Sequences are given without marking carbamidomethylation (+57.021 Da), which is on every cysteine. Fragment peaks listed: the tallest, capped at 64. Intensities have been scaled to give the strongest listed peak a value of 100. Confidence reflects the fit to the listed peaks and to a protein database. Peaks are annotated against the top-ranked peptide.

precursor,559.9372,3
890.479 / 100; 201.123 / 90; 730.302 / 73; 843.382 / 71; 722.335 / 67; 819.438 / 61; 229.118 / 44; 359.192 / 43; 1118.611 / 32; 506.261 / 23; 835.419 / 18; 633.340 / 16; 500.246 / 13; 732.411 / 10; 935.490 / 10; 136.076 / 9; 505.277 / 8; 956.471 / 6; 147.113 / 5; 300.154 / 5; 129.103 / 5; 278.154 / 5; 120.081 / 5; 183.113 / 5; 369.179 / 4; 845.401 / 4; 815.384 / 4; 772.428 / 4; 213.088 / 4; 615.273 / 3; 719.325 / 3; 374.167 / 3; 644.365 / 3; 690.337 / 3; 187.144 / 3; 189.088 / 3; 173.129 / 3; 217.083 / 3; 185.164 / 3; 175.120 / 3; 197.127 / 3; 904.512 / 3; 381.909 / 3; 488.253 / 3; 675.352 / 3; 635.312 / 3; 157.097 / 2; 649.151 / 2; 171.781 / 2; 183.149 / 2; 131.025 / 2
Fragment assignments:
  147.113 y1
  359.192 y3
  506.261 y4
  722.335 y6
  835.419 y7
  500.246 b4
  615.273 b5
  730.302 b6
  843.382 b7
  956.471 b8
  129.103 y1-18
  488.253 y4-18
  815.384 a7
  173.129 int. IS-28
  183.113 int. IS-18
  189.088 int. SE-28
  201.123 int. IS
  213.088 int. PD
  217.083 int. SE
  229.118 int. IN(deam)
  120.081 immonium F
Candidates:
- DRIN(deam)DDLISEFPDK (95%)
Modifications: deamidation on N4 | Formula: C72H112N18O28 | Theoretical neutral mass: 1676.7893 Da | Bond coverage: 8 of 13 | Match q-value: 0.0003 | Protein's organism: Trichoplusia ni | Measured neutral mass: 1676.790 Da | Order taken from the database: D1-N4, S9-E10, P12-D13

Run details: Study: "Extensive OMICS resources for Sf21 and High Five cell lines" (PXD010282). Species listed for the study: Spodoptera frugiperda and Trichoplusia ni. Sample details: strain: High Five; material: cells; extract: tryptic peptides, high pH reversed-phase prefractionated; method: MaxQuant Andromeda peak list, HCD FTMS. Peptides were produced with trypsin as the protease. The software merged each recognised isotope cluster into one peak at charge 1.